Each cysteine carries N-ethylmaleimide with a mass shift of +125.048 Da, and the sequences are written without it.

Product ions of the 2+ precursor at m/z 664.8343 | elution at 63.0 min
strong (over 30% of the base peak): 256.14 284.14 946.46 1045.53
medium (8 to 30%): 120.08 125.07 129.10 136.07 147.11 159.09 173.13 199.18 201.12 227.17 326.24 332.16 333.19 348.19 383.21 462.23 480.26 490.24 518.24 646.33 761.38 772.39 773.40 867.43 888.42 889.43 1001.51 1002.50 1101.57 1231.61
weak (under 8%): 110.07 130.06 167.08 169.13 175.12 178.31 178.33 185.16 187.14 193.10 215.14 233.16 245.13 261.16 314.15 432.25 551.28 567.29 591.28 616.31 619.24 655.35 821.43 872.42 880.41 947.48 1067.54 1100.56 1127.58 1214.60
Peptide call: PWVGQGLEWEK
Posterior probability: 99%
Next best: none
Mods: none
Formula: C63H89N15O17
Calculated mass: 1327.6561 Da
Mass error: -1.5 ppm
Intensity explained: 51%
Bonds covered: 8 of 10
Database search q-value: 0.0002
Observed mass: 1327.654 Da
Fragment assignments:
129.10: y(1)-H2O
147.11: y(1)
159.09: W immonium
256.14: a(2)
284.14: b(2)
383.21: b(3)
462.23: y(3)
591.28: y(4)
616.31: y(10) 2+
761.38: y(6)
867.43: b(8)
872.42: y(7)-NH3
889.43: y(7)
946.46: y(8)
1045.53: y(9)
1231.61: y(10)

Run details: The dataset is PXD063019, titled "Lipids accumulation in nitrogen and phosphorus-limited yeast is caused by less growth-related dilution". The study's record names Yarrowia lipolytica and Rhodotorula toruloides. Experimental condition: strain: IFO0880; material: cells; method: label-free data-dependent acquisition, Orbitrap Fusion Lumos. Cleaved with trypsin. Fragmentation mode: HCD.